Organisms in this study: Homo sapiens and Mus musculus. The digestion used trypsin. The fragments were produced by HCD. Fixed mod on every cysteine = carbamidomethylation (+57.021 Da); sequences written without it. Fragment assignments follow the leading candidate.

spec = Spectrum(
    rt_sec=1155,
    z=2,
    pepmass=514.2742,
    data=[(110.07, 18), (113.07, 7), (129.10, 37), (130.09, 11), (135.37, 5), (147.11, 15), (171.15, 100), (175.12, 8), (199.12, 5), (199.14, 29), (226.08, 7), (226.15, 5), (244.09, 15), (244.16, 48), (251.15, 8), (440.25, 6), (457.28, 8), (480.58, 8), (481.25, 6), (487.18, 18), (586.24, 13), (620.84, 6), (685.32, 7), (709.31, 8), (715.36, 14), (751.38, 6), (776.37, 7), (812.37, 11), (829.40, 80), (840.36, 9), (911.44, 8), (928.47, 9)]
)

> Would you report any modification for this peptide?
No, there is none to report.

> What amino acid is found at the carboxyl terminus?
K = lysine.

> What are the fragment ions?
ion	m/z
y1-H2O	129.10
y1-NH3	130.09
y1	147.11
a2	171.15
b2	199.14
internal-NE-H2O	226.08
y2-H2O	226.15
internal-NE	244.09
y2	244.16
y4-NH3	440.25
y4	457.28
internal-NEEN	487.18
b6	685.32
y6	715.36
y7-NH3	812.37
y7	829.40
y8-NH3	911.44
y8	928.47

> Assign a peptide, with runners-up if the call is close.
{"VVNEENVPK": "99%"}

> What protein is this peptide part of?
Cortactin-binding protein 2 (Cttnbp2, B9EJA2, Mus musculus), residues 587 to 595.

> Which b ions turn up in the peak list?
b2 and b6.